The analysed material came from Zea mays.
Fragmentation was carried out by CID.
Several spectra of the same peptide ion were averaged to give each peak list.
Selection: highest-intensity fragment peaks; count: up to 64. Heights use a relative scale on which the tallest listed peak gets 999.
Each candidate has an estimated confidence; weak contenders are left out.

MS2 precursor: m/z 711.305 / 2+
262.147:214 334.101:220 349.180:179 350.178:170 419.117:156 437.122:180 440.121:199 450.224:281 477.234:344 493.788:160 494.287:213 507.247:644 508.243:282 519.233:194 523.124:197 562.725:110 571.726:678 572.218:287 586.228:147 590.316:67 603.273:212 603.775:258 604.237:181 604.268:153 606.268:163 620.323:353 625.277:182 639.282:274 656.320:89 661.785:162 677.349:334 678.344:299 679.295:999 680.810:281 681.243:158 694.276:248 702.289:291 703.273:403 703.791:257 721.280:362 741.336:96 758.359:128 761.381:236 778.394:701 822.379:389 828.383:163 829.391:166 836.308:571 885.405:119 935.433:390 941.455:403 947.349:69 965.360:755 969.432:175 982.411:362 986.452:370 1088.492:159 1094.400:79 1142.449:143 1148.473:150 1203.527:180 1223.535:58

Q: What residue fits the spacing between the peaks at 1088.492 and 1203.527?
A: The match is aspartate (D): gap 115.035, residue mass 115.027.

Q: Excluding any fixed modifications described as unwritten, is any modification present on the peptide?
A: Yes; oxidation on M1 and oxidation on M4.

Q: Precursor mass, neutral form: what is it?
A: The value is 1420.595 Da, the product of (m/z − 1.00728) and 2.

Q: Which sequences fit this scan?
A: M(+15.99)ADM(+15.99)YTSLQSSR
Assignment confidence: firm

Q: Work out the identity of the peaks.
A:
- y2, 262.147
- y3, 349.180
- y4, 477.234
- y5, 590.316
- y6, 677.349
- y7, 778.394
- y8, 941.455
- y9, 1088.492
- y10, 1203.527
- b3, 334.101
- b6-CH4SO, 681.243
- precursor-CH4SO++, 679.295
- precursor-H2O++, 702.289
- y6 isotope, 678.344

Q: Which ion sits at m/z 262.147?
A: Identity of m/z 262.147: y2 - the last 2 residues (SR), charge 1+.

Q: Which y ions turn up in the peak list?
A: y2, y3, y4, y5, y6, y7, y8, y9 and y10.

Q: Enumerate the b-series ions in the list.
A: b3.